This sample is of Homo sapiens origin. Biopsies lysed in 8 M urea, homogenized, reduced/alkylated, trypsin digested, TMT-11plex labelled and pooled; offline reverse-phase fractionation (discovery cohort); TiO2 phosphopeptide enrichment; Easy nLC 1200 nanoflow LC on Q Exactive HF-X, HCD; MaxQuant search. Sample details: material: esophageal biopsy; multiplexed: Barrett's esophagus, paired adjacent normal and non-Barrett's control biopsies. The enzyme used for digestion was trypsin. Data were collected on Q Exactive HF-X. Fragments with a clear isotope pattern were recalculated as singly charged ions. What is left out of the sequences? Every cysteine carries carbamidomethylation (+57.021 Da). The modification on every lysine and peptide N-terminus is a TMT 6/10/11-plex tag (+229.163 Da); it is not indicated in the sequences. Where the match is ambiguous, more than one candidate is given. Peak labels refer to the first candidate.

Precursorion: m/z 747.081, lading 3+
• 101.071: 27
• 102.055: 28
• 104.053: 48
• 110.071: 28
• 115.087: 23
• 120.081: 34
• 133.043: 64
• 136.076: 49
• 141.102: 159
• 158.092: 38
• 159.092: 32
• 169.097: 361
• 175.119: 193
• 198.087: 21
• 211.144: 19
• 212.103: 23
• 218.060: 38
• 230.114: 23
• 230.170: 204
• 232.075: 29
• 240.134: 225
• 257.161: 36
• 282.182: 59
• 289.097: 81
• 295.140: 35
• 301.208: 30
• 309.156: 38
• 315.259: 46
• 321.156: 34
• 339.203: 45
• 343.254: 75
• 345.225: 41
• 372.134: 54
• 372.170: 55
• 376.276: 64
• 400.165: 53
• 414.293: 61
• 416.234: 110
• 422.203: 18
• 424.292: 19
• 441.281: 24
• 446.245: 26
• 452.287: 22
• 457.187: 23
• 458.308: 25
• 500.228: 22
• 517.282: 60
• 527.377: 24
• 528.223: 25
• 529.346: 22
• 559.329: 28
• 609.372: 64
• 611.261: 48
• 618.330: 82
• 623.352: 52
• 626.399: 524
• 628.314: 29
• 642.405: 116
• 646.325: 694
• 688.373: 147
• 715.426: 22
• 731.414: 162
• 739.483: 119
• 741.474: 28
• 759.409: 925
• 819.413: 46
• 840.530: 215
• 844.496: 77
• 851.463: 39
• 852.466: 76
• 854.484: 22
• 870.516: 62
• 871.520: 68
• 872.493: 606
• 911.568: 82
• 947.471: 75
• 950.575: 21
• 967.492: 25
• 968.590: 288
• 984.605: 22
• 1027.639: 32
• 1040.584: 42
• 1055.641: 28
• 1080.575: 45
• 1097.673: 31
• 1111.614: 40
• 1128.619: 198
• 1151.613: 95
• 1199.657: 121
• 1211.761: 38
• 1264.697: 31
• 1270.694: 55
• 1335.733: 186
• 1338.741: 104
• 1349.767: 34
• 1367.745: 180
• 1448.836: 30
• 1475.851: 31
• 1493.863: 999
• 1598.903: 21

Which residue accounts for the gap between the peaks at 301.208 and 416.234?
Measured gap 115.026 versus residue mass 115.027: a match to aspartate (D).

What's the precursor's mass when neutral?
Result 2238.221 Da; calc: (m/z − 1.00728) × 3.

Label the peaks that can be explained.
175.119	y1+ +R
345.225	y3+ +GL
458.308	y4+ +L
529.346	y5+ +A
626.399	y6+ +P
739.483	y7+ +L
840.530	y8+ +T
911.568	y9+ +A
968.590	y10+ +G
1128.619	y11+ +C
1199.657	y12+ +A
1270.694	y13+ +A
1367.745	y14+ +P
301.208	b1+ +A
416.234	b2+ +D
517.282	b3+ +T
646.325	b4+ +E
759.409	b5+ +L
872.493	b6+ +I
1040.584	b8+ +PA
1111.614	b9+ +A
158.092	y1-NH3+
441.281	y4-NH3+
609.372	y6-NH3+
950.575	y10-H2O+
628.314	b4-H2O+
854.484	b6-H2O+
618.330	a4+
731.414	a5+
844.496	a6+
141.102	internal PA-CO
169.097	internal PA
211.144	internal IP
212.103	internal GAT-H2O
218.060	internal CG
230.114	internal GAT
232.075	internal AC
240.134	internal PAA
282.182	internal IPA
289.097	internal ACG
339.203	internal PALG
400.165	internal PAAC
452.287	internal PALGL
457.187	internal PAACG
528.223	internal PAACGA
102.055	E immonium
133.043	C(cam) immonium
230.170	cleaved tag

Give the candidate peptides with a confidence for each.
ADTELIPAACGATLPALGLR (confidence 0.99)